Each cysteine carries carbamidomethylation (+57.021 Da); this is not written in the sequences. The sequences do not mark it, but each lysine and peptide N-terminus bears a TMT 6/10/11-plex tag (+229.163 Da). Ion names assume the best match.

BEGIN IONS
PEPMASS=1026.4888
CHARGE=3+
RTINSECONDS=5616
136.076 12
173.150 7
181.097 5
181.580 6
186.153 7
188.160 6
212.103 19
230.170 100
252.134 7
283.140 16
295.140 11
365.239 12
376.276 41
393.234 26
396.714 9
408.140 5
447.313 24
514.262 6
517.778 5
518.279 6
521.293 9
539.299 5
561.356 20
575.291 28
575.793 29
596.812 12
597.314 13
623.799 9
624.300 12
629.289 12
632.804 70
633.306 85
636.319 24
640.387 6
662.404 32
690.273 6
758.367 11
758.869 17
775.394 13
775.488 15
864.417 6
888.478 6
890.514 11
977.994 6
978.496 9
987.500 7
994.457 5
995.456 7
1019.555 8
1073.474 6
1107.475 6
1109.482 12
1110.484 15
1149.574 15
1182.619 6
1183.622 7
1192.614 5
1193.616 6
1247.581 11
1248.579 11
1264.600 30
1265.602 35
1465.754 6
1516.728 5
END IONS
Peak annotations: cleaved tag (230.170), b8++ iso1 (633.306), b8++ (632.804), y1 (376.276), b8 iso1 (1265.602), y4 (662.404), b8 (1264.600), b7++ iso1 (575.793), b7++ (575.291), b1 (393.234), y2 (447.313), b3 (636.319), y3 (561.356), internal PN (212.103), b11-H3PO4++ iso1 (758.869), internal PNA (283.140), y5 (775.488), b7 (1149.574), b4-NH3 (775.394), a1 (365.239), immonium Y (136.076), b8-H2O++ iso1 (624.300), b8-NH3 iso1 (1248.579), b8-NH3 (1247.581), b11-H3PO4++ (758.367), y6 (890.514), b4++ (396.714), b2 (521.293), b8-H2O++ (623.799), y7 (1019.555), y8 iso1 (1183.622), internal DRLE (514.262), internal PNAYED (690.273), y8 (1182.619), b5-NH3 (888.478), b6++ iso1 (518.279), b6++ (517.778), internal YED (408.140)
Hits:
1. YQDRLEDDPAT(ph)PNAYEDITNAK: 0.99
Modifications: phosphorylation on T11; Intensity explained: 80%; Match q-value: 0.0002; Measured neutral mass: 3076.445 Da; Stretches of unproven order: L5-E6, P9-A14

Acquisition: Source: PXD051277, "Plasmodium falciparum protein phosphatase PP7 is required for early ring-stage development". In terms of species, the sample is from Plasmodium falciparum 3D7. Sample conditions: strain: 3D7 DiCre PP7-HA:loxP; material: schizonts (saponin-lysed parasite pellet); medium: RPMI 1640 with Albumax II in human erythrocytes; extract: SMOAC phosphopeptide enrichment, basic reversed-phase fractionation; tmt channels: vehicle (DMSO) vs rapamycin-induced PP7 disruption, 5 each; fraction: fraction 4. Proteolysis was carried out with trypsin. Recorded with HCD fragmentation (instrument: Orbitrap Eclipse).